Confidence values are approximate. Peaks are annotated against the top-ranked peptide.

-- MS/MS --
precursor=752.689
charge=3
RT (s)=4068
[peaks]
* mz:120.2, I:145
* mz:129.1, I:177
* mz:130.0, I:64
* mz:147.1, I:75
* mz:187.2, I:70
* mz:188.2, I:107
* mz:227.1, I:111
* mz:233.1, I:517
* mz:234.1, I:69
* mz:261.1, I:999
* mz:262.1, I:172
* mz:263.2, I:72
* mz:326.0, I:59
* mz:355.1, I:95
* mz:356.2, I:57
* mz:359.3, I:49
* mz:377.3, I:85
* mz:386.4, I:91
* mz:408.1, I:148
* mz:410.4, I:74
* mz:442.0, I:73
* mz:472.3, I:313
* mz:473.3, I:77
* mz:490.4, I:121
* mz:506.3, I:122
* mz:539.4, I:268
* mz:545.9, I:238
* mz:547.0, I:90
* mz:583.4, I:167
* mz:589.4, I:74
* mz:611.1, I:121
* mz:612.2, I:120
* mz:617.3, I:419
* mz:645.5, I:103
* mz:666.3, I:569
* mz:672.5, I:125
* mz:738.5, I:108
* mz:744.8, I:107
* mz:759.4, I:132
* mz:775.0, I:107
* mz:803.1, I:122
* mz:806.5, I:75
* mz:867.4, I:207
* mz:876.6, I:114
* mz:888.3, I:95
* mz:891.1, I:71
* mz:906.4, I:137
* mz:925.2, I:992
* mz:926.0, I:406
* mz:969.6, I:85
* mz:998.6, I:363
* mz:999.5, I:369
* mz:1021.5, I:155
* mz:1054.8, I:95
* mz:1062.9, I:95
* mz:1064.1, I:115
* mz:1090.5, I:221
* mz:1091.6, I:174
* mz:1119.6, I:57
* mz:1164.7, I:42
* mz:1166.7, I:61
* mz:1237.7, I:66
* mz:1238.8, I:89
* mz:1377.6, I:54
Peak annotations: 120.2: Imm-F, 129.1: y1-18, 147.1: y1, 188.2: y3(2+), 233.1: a2, 261.1: b2, 408.1: b3, 410.4: y7(2+), 472.3: y4, 473.3: y4 M+1, 545.9: y10(2+), 617.3: y16(3+), 666.3: y17(3+), 672.5: y6, 803.1: y14-18(2+), 867.4: y15-18(2+), 876.6: y15(2+), 888.3: y8-18, 906.4: y8, 925.2: y16(2+), 998.6: y17(2+), 1062.9: y18(2+), 1090.5: y10, 1091.6: y10 M+1, 1166.7: b9, 1237.7: y11
Likeliest peptide: MEFPEQEKFPSSFAEPLDK (almost certain)
Intensity explained: 61%

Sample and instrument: Organism(s): Mus musculus. The sample: strain: Swiss; material: brain synaptic membrane fraction; time: postnatal day 15; extract: immunoprecipitation, on-bead tryptic digest. The protease used was trypsin. Instrument = Orbitrap Fusion Lumos; fragmentation = HCD. Fragment masses are of low resolution, good to about 0.5 m/z.